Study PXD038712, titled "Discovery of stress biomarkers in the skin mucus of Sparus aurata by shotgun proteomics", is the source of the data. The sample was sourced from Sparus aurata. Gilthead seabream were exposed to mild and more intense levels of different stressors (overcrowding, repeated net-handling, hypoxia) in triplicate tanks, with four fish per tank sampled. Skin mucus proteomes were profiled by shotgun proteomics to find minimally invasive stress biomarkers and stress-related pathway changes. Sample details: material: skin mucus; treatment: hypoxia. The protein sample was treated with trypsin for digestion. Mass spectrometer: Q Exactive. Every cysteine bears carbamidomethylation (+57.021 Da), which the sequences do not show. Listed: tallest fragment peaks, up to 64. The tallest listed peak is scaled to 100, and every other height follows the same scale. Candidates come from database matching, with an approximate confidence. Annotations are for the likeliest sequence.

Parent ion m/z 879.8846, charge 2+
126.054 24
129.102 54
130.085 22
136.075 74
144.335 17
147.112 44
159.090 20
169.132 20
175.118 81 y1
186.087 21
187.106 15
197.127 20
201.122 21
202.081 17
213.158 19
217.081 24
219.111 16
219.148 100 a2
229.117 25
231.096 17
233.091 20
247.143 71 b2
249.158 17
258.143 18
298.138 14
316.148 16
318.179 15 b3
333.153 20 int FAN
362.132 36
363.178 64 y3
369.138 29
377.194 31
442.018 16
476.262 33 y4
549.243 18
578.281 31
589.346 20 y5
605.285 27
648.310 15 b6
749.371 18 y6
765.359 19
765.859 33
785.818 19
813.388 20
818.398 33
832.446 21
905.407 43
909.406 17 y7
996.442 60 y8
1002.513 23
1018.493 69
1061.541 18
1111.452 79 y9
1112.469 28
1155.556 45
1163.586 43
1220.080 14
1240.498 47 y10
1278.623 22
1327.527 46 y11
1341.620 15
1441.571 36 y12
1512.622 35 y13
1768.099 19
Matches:
  VFANSEDSCCLLGMR (firm)
Modified residues: only the fixed ones
Formula: C71H115N21O25S3
Precursor error: +0.6 ppm
Matched intensity: 38%
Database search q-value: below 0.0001
Source protein: ATP-dependent 6-phosphofructokinase (PFKP, A0A671Z0U7)
Location: 789-803
Protein's organism: Sparus aurata
Observed mass: 1757.755 Da
Order not fixed by the main ion series: V1-F2, G13-M14